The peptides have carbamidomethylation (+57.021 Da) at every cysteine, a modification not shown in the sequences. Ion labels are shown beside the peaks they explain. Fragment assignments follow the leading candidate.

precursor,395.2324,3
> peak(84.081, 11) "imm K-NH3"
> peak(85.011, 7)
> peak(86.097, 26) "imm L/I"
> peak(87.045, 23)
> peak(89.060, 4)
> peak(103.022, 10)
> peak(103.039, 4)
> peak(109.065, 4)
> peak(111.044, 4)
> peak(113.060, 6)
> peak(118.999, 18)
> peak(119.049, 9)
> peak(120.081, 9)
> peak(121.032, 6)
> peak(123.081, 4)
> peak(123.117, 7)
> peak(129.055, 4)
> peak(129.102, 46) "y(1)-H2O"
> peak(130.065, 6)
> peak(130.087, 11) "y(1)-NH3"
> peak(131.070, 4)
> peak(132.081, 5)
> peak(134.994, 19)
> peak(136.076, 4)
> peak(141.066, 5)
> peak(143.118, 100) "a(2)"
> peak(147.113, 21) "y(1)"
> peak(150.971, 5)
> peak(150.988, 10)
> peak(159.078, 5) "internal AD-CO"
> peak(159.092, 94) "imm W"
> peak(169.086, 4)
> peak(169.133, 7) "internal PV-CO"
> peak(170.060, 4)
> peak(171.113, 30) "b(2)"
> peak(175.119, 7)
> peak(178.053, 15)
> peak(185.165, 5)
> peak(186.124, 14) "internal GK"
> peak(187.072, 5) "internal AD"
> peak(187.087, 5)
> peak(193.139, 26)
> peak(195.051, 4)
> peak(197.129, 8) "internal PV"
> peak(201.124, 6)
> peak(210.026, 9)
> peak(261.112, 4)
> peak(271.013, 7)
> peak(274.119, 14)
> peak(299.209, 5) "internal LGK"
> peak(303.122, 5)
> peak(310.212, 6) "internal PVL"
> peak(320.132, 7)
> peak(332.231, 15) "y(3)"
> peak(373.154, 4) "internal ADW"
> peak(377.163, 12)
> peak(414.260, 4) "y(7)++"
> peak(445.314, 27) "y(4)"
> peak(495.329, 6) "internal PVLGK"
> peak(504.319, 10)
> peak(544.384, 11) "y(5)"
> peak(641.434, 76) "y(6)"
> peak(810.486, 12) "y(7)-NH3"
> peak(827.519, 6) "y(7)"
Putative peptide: AVADWPVLGKK, almost certain, 99%
Monoisotopic mass: 1182.6761 Da
Precursor error: -0.6 ppm
Explained intensity: 63%
Cleavages seen: 7 of 10
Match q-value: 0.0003
From protein: Isoleucine--tRNA ligase, cytoplasmic (ILS1, P09436)
Protein positions: 896-906
Protein's organism: Saccharomyces cerevisiae
Measured neutral mass: 1182.675 Da

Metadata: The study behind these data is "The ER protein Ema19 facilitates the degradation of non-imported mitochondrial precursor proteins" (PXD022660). The study's record names Chlamydomonas reinhardtii and Saccharomyces cerevisiae. Sample details: material: cell lysate; medium: full medium with 2% glucose; extract: GFP-Trap co-immunoprecipitation, on-bead tryptic digest. Enzyme: trypsin. The measurements were made on Q Exactive HF. Fragment m/z values are singly charged equivalents where a charge could be assigned, and as recorded otherwise.